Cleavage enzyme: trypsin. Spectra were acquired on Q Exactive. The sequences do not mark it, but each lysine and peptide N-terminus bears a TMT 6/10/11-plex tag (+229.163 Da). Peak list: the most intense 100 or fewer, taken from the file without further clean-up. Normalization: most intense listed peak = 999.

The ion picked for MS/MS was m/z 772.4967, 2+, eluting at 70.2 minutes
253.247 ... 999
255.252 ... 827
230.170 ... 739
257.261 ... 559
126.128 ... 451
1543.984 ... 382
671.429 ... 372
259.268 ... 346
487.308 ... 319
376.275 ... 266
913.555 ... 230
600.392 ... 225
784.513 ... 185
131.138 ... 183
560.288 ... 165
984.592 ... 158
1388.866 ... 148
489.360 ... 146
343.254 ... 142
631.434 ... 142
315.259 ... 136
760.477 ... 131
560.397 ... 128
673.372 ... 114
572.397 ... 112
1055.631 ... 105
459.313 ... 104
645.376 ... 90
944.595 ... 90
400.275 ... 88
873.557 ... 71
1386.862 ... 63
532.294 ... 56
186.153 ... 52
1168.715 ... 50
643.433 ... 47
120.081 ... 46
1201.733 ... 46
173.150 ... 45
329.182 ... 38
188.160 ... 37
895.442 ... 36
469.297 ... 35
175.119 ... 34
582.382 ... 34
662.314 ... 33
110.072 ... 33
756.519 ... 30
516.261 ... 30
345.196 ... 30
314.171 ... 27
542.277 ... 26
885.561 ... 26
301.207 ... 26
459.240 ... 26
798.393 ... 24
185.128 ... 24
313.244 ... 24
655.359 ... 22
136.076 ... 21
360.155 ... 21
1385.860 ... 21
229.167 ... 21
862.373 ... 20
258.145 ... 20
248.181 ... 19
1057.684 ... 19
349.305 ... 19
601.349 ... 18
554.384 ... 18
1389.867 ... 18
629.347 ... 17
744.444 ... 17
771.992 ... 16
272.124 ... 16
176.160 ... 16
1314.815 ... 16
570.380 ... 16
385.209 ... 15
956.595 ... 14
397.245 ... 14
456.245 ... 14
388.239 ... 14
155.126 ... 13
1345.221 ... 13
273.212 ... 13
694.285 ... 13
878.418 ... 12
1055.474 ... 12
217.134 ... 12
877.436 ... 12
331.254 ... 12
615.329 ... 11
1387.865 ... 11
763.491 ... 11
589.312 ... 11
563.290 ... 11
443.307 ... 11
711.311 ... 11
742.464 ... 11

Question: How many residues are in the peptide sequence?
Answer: 11 residues in total.

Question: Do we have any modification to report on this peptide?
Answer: No, none.

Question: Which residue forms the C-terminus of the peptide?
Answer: Lysine, symbol K.

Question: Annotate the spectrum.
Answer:
376.275  y1 +K
489.360  y2 +L
560.397  y3 +A
631.434  y4 +A
760.477  y5 +E
873.557  y6 +I
944.595  y7 +A
1057.684  y8 +I
1201.733  y10 +GS
343.254  b1 +L
400.275  b2 +G
487.308  b3 +S
600.392  b4 +I
671.429  b5 +A
784.513  b6 +I
913.555  b7 +E
984.592  b8 +A
1055.631  b9 +A
1168.715  b10 +L
742.464  y5-H2O
469.297  b3-H2O
582.382  b4-H2O
315.259  a1
459.313  a3
572.397  a4
643.433  a5
756.519  a6
885.561  a7
956.595  a8
763.491  p-H2O++
1543.984  p
258.145  internal GSI
272.124  internal EAA
314.171  internal AIE
329.182  internal GSIA
385.209  internal AIEA
230.170  whole tag
126.128  tag reporter
131.138  tag reporter

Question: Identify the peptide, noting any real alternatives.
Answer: LGSIAIEAALK
Est. probability: 99%
Other contenders: -

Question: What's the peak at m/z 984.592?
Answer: Peak m/z 984.592 -> b8: the first 8 residues (LGSIAIEA), charge 1+.

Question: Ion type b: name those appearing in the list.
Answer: b1, b2, b3, b4, b5, b6, b7, b8, b9 and b10.

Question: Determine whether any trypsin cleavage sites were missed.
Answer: No, none.

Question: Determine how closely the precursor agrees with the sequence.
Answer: Error in ppm: +2.4 (calculated m/z 772.4948).